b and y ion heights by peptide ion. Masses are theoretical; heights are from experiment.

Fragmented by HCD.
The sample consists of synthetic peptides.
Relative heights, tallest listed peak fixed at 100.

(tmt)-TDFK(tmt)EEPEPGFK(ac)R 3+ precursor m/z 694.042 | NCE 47
175.1190;100 (y1)
275.1608;2 (y4++)
323.6872;3 (y5++)
331.2179;21 (b1)
345.2245;14 (y2)
446.2448;84 (b2)
475.7892;10 (b4++)
492.2929;5 (y3)
540.3105;18 (b5++)
549.3143;7 (y4)
593.3132;12 (b3)
604.8318;20 (b6++)
646.3671;84 (y5)
653.3582;5 (b7++)
717.8795;8 (b8++)
775.4097;3 (y6)
794.9166;1 (b10++)
817.9406;2 (y11++)
872.4625;32 (y7)
950.5712;1 (b4)
953.5035;1 (b12++)
1001.5051;7 (y8)
1079.6138;2 (b5)
1130.5476;4 (y9)
1208.6564;2 (b6)

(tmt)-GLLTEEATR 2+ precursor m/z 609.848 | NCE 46
175.1190;100 (y1)
276.1666;13 (y2)
287.1917;61 (b1)
347.2037;41 (y3)
400.2757;82 (b2)
476.2463;32 (y4)
513.3598;64 (b3)
605.2889;6 (y5)
614.4075;45 (b4)
706.3366;11 (y6)
743.4501;51 (b5)
819.4207;11 (y7)
872.4927;27 (b6)
932.5048;3 (y8)
943.5298;4 (b7)

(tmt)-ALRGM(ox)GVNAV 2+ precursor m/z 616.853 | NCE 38
118.0863;31 (y1)
189.1234;64 (y2)
301.2073;39 (b1)
303.1663;22 (y3)
387.7283;8 (b5++)
402.2347;8 (y4)
414.2914;22 (b2)
416.2390;14 (b6++)
465.7733;14 (b7++)
522.7947;100 (b8++)
558.3133;47 (b9++)
570.3925;19 (b3)
627.4139;3 (b4)
930.5392;6 (b7)
932.4982;3 (y9)
1044.5822;6 (b8)

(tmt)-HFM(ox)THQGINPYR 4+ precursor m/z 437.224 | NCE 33
175.1190;33 (y1)
184.1182;8 (b1++)
218.1212;45 (y3++)
257.6524;5 (b2++)
275.1426;2 (y4++)
300.4847;4 (b5+++)
331.1701;6 (b3++)
338.1823;27 (y2)
343.1709;40 (b6+++)
362.1780;74 (b7+++)
367.2291;29 (b1)
381.6939;3 (b4++)
435.2350;100 (y3)
437.8870;3 (b9+++)
450.2234;35 (b5++)
492.7541;2 (y8++)
514.2527;24 (b6++)
542.7634;57 (b7++)
549.2780;39 (y4)
599.3055;5 (b8++)
656.3269;3 (b9++)
661.3329;5 (b3)
662.3621;4 (y5)
719.3835;6 (y6)
762.3806;6 (b4)
847.4421;1 (y7)
899.4395;3 (b5)

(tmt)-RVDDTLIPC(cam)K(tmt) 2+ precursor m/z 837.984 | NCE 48
376.2757;47 (y1)
386.2713;85 (b1)
485.3397;26 (b2)
536.3064;28 (y2)
600.3667;90 (b3)
633.3591;35 (y3)
715.3936;100 (b4)
746.4432;7 (y4)
816.4413;9 (b5)
859.5273;7 (y5)

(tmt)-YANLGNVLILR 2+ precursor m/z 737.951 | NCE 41
175.1190;82 (y1)
288.2030;14 (y2)
393.2336;44 (b1)
401.2871;7 (y3)
464.2707;25 (b2)
514.3712;10 (y4)
578.3136;60 (b3)
613.4396;6 (y5)
691.3976;20 (b4)
727.4825;5 (y6)
748.4191;36 (b5)
784.5040;19 (y7)
862.4620;100 (b6)
897.5880;12 (y8)
961.5305;45 (b7)
1011.6309;16 (y9)
1074.6145;20 (b8)
1082.6681;31 (y10)
1187.6986;2 (b9)

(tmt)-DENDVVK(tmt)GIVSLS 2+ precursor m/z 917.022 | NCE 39
219.1339;2 (y2)
345.1971;36 (b1)
474.2397;17 (b2)
588.2827;10 (b3)
629.8558;38 (b7++)
658.3665;99 (b8++)
703.3096;100 (b4)
714.9086;65 (b9++)
764.4427;31 (b10++)
802.3781;43 (b5)
807.9588;23 (b11++)
864.5009;4 (b12++)
901.4465;30 (b6)
932.5978;11 (y7)
1031.6663;4 (y8)
1130.7346;4 (y9)
1258.7043;2 (b7)
1315.7258;2 (b8)
1488.8470;2 (y12)

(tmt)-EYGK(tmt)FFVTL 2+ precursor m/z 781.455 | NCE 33
233.1496;7 (y2)
332.2180;2 (y3)
359.2128;21 (b1)
468.7814;11 (b4++)
522.2761;8 (b2)
542.3156;21 (b5++)
579.2976;2 (b3)
602.3524;13 (y8++)
615.8498;78 (b6++)
665.3840;100 (b7++)
715.9078;51 (b8++)
936.5555;2 (b4)
983.6127;2 (y6)
1040.6342;5 (y7)
1083.6239;3 (b5)
1203.6975;8 (y8)
1230.6923;3 (b6)
1329.7607;2 (b7)

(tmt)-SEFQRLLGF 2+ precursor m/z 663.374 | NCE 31
223.1077;35 (y2)
317.2022;28 (b1)
336.1918;11 (y3)
439.2401;100 (b5++)
446.2448;85 (b2)
495.7821;42 (b6++)
552.3242;77 (b7++)
580.8349;56 (b8++)
593.3132;73 (b3)
605.3770;14 (y5)
721.3718;48 (b4)
733.4355;18 (y6)
877.4730;6 (b5)
880.5040;68 (y7)
1009.5466;41 (y8)

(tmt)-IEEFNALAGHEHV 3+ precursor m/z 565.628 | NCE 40
118.0863;2 (y1)
255.1452;40 (y2)
261.1270;2 (y4++)
289.6377;4 (y5++)
325.1562;2 (y6++)
343.2543;24 (b1)
381.6983;3 (y7++)
384.1878;11 (y3)
472.2969;37 (b2)
521.2466;6 (y4)
578.2681;13 (y5)
601.3395;100 (b3)
649.3052;21 (y6)
748.4079;38 (b4)
762.3893;6 (y7)
833.4265;2 (y8)
862.4508;37 (b5)
933.4879;16 (b6)

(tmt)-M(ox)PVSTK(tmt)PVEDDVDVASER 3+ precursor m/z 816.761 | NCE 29
175.1190;46 (y1)
304.1616;4 (y2)
377.2056;47 (b1)
391.1936;5 (y3)
462.2307;10 (y4)
559.8358;23 (b6++)
561.2991;100 (y5)
573.3268;3 (b3)
657.8964;4 (b8++)
660.3588;1 (b4)
665.8097;2 (y12++)
676.3260;7 (y6)
722.4177;5 (b9++)
761.4065;2 (b5)
775.3945;40 (y7)
779.9312;8 (b10++)
837.4446;10 (b11++)
844.4387;9 (y13++)
886.9789;4 (b12++)
890.4214;30 (y8)
894.9625;6 (y14++)
938.4785;10 (y15++)
944.4923;17 (b13++)
988.0127;2 (y16++)
994.0266;2 (b14++)
1005.4484;13 (y9)
1029.5450;2 (b15++)
1036.5391;60 (y17++)
1134.4910;10 (y10)
1137.5824;3 (b17++)
1233.5593;3 (y11)
1330.6121;39 (y12)

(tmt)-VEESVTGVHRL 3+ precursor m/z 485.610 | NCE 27
132.1019;2 (y1)
213.1346;8 (y3++)
262.6688;9 (y4++)
288.2030;7 (y2)
291.1795;18 (y5++)
329.2386;3 (b1)
341.7034;66 (y6++)
391.2376;6 (y7++)
425.2619;37 (y3)
434.7536;4 (y8++)
458.2812;10 (b2)
524.3303;17 (y4)
581.3518;82 (y5)
584.3140;3 (b9++)
587.3238;26 (b3)
674.3558;92 (b4)
682.3995;100 (y6)
773.4243;43 (b5)
781.4679;5 (y7)
868.4999;2 (y8)
874.4719;6 (b6)
931.4934;9 (b7)
1030.5618;2 (b8)

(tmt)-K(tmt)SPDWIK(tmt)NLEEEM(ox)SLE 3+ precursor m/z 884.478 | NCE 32
148.0604;16 (y1)
261.1445;15 (y2)
294.2177;4 (b1++)
337.7337;9 (b2++)
443.7736;100 (b4++)
495.2119;2 (y4)
536.8132;12 (b5++)
587.4281;8 (b1)
593.3552;9 (b6++)
674.4601;5 (b2)
771.9842;20 (b7++)
829.0057;15 (b8++)
886.5399;13 (b4)
950.0690;16 (b10++)
1014.5903;13 (b11++)
1072.6191;2 (b5)
1079.1116;22 (b12++)
1152.6293;6 (b13++)
1185.7032;2 (b6)
1196.1453;4 (b14++)

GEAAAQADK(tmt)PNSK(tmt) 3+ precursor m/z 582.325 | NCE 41
187.0713;87 (b2)
258.1085;74 (b3)
329.1456;17 (b4)
337.7054;4 (y4++)
376.2757;15 (y1)
400.1827;6 (b5)
463.3078;21 (y2)
516.3343;100 (y5++)
573.8478;21 (y6++)
577.3507;20 (y3)
609.3663;50 (y7++)
673.3956;28 (y8++)
674.4034;97 (y4)
708.9142;26 (y9++)
744.4327;13 (y10++)
779.9513;8 (y11++)